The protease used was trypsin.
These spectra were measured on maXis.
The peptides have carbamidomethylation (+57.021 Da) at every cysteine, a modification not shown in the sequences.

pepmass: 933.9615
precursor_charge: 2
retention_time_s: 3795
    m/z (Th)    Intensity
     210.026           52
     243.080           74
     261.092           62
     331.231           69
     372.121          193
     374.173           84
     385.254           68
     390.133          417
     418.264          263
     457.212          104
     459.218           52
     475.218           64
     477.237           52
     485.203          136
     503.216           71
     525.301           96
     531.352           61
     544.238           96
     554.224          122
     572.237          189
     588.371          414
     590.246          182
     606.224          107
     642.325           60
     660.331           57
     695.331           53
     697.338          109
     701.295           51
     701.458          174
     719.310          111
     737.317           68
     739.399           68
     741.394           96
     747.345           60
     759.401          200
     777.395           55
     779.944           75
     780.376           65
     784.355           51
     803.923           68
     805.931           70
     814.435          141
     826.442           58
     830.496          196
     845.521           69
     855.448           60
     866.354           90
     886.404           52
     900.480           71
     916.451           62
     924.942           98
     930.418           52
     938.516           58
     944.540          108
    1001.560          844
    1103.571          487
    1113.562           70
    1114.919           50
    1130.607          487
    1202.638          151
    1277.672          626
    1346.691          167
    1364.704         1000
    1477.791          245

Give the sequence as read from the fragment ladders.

The precursor at m/z 933.9615 with charge 2+ has a neutral mass of 1865.908 Da.

From the C-terminus, the y series, with water plus one proton (19.018) as its origin:
y 331.231: +312.213 = tentatively R + R
y 418.264: +87.033 = S
y 531.352: +113.088 = L/I
y 588.371: +57.019 = G
y 701.458: +113.087 = L/I
y 830.496: +129.038 = E
y 944.540: +114.044 = N
y 1001.560: +57.020 = G
y 1130.607: +129.047 = E
y 1277.672: +147.065 = F
y 1364.704: +87.032 = S
y 1477.791: +113.087 = L/I
From the last y ion to the intact peptide (MH+): 389.12 = an unassigned stretch

In the b series, reading runs from the N-terminus and begins at a proton (1.007):
b2 261.092: +260.085 = a gap that fits E + M (order open)
b3 390.133: +129.041 = E
b4 503.216: +113.083 = L/I
b5 590.246: +87.030 = S
b6 737.317: +147.071 = F
b7 866.354: +129.037 = E

That gives (260.085 Da)ELSFEGNELGLS(312.213 Da); these steps do not settle the rest. L = Leu or Ile.

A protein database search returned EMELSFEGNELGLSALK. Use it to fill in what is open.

260.085: EM, 260.083 by calculation
312.213: ALK, 312.216 by calculation
Calculated mass 1865.908 Da; observed 1865.908 Da.

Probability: 0.99
Identified fragments:
331.231 → y3
418.264 → y4
531.352 → y5
588.371 → y6
701.458 → y7
830.496 → y8
944.540 → y9
1001.560 → y10
1130.607 → y11
1277.672 → y12
1364.704 → y13
1477.791 → y14
739.399 → y14 2+
803.923 → y15 2+
261.092 → b2
390.133 → b3
503.216 → b4
590.246 → b5
737.317 → b6
866.354 → b7
1113.562 → y11-NH3
1346.691 → y13-H2O
243.080 → b2-H2O
372.121 → b3-H2O
485.203 → b4-H2O
572.237 → b5-H2O
719.310 → b6-H2O
924.942 → p-H2O 2+
374.173 → int MEL
477.237 → int ELSF